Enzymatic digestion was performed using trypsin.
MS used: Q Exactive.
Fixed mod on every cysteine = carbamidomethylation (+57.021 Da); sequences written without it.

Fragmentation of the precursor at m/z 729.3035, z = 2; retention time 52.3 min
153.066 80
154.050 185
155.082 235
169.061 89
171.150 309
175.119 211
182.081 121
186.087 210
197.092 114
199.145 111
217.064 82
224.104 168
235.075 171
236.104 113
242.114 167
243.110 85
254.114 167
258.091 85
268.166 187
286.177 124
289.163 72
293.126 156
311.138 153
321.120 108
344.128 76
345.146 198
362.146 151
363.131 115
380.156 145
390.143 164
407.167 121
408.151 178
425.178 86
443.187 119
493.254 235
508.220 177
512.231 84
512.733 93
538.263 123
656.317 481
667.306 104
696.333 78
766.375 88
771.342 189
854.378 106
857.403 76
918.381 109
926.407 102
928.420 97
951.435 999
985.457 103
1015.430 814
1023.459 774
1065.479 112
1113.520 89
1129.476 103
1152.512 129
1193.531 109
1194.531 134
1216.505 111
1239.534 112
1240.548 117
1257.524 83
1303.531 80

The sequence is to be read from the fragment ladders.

At charge 2+, a precursor m/z of 729.3035 gives a neutral mass of 1456.592 Da.

y series, reading in from the C-terminus, initial value water plus a proton (19.018):
y1 175.119: +156.101 = R
y2 289.163: +114.044 = N
y4 493.254: +204.091 = a gap that may be F + G (this step gives no order)
y5 656.317: +163.063 = Y
y6 771.342: +115.025 = D
y7 918.381: +147.039 = M(+15.99)
y8 1015.430: +97.049 = P
y9 1129.476: +114.046 = N
y10 1216.505: +87.029 = S
y11 1303.531: +87.026 = S
Remaining mass between the last y ion and MH+: 154.07 = a gap that may be G + P (this step gives no order)

b ions read from the N-terminal end; the starting point is a proton (1.007):
b2 155.082: +154.075 = a gap that may be G + P (this step gives no order)
b3 242.114: +87.032 = S
b5 443.187: +201.073 = a gap that may be N + S (this step gives no order)

Combined: [gap 154.075]SSNPM(ox)DY[gap 204.091]NR. These steps give only the mass of each gap.

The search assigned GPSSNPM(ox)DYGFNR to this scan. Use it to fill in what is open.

Gap 154.075 -> GP (154.074)
Gap 204.091 -> GF (204.090)
The peptide's calculated mass is 1456.604 Da.

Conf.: 0.90
Annotation:
- 175.119: y1 +R
- 289.163: y2 +N
- 493.254: y4 +GF
- 656.317: y5 +Y
- 771.342: y6 +D
- 918.381: y7 +M(ox)
- 1015.430: y8 +P
- 508.220: y8^2
- 1129.476: y9 +N
- 1216.505: y10 +S
- 1303.531: y11 +S
- 155.082: b2 +GP
- 242.114: b3 +S
- 443.187: b5 +SN
- 854.378: y7-64
- 951.435: y8-64
- 1065.479: y9-64
- 1152.512: y10-64
- 1239.534: y11-64
- 224.104: b3-18
- 311.138: b4-18
- 425.178: b5-18
Further peaks fit a co-eluting peptide: GQGLDKEEQQYY (2+, m/z 729.33): y1 182.081, b2 186.087, b3 243.110, y2 345.146, b8 857.403, b9 985.457, b10 1113.520